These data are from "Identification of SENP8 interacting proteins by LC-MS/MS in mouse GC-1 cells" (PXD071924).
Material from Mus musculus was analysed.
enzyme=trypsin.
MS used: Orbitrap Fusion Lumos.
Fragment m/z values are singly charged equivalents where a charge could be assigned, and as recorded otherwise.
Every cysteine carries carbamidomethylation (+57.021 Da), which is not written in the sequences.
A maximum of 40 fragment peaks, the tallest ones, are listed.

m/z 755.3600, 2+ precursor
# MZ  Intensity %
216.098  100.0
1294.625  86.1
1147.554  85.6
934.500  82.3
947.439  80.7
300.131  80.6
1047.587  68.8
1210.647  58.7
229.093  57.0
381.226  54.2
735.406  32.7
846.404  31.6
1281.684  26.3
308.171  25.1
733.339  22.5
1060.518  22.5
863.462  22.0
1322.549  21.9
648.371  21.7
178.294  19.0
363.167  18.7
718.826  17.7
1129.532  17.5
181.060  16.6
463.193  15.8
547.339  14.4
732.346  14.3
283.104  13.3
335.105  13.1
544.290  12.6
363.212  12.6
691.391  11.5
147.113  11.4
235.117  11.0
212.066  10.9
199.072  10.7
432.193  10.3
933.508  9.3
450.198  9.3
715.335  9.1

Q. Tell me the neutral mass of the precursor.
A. Subtract 1.00728 from the m/z and multiply the result by 2: 1508.705 Da.

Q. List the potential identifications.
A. SQFSLTNGMYPHK
ID confidence: 99%

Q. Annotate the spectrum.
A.
  147.113 y(1)
  199.072 b(2)-NH3
  216.098 b(2)
  235.117 PH internal
  363.167 b(3)
  363.212 y(3)-H2O
  381.226 y(3)
  432.193 b(4)-H2O
  450.198 b(4)
  544.290 y(4)
  732.346 y(6)
  846.404 y(7)
  947.439 y(8)
  1060.518 y(9)
  1129.532 y(10)-H2O
  1147.554 y(10)
  1294.625 y(11)

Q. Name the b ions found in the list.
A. b2, b3 and b4.

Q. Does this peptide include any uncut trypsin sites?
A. There are none.

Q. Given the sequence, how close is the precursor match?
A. From the calculated m/z, 755.3614, an error of -1.8 ppm follows.

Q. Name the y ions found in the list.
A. y1, y3, y4, y6, y7, y8, y9, y10 and y11.